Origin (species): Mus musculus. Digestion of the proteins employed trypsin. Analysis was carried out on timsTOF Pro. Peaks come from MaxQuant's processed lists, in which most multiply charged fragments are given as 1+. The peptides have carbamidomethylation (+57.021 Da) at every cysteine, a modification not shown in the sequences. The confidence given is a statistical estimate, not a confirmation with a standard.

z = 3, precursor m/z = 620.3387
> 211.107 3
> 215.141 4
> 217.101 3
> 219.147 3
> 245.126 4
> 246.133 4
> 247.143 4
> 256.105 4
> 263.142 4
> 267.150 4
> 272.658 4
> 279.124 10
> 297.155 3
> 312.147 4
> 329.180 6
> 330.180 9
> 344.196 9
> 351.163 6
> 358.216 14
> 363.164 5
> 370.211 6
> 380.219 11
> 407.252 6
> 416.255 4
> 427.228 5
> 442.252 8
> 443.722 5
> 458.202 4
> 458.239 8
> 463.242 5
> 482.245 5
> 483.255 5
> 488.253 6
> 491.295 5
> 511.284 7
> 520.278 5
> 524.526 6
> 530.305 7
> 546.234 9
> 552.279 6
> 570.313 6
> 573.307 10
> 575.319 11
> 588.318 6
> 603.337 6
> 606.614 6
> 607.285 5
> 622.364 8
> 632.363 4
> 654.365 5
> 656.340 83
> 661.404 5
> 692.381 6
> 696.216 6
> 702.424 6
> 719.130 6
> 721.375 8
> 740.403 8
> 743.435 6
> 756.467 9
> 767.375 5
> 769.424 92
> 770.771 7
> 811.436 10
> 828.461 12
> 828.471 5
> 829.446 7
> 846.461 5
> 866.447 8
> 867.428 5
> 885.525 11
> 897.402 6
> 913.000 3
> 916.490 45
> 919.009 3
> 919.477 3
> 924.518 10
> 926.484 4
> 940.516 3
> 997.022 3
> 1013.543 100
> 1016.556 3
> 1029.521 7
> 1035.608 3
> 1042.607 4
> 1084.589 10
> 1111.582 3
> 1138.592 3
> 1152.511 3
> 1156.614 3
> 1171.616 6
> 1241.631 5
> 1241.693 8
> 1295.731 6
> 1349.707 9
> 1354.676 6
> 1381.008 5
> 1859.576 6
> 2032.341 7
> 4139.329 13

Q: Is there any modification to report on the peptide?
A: None.

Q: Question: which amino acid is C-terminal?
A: Lysine, K.

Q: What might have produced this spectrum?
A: VFTLNLSAPFISQFFK (confident, 99%)

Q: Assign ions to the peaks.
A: 215.14 -> int. TL | 219.15 -> a2 | 245.13 -> int. PF | 247.14 -> b2 | 329.18 -> int. TLN | 330.18 -> b3-H2O | 363.16 -> int. SQF | 552.28 -> y4-NH3 | 575.32 -> b5 | 656.34 -> y5 | 769.42 -> y6 | 828.46 -> b8-H2O | 829.45 -> b8-NH3 | 846.46 -> b8 | 916.49 -> y7 | 1013.54 -> y8 | 1084.59 -> y9 | 1171.62 -> y10

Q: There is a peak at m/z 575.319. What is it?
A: m/z 575.319 represents b5, namely the first 5 residues (VFTLN), charge 1+.

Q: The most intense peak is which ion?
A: That peak, m/z 1013.543, is y8: the last 8 residues (PFISQFFK), charge 1+.

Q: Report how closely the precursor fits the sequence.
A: theoretical_mz=620.3416; error=-4.6 ppm.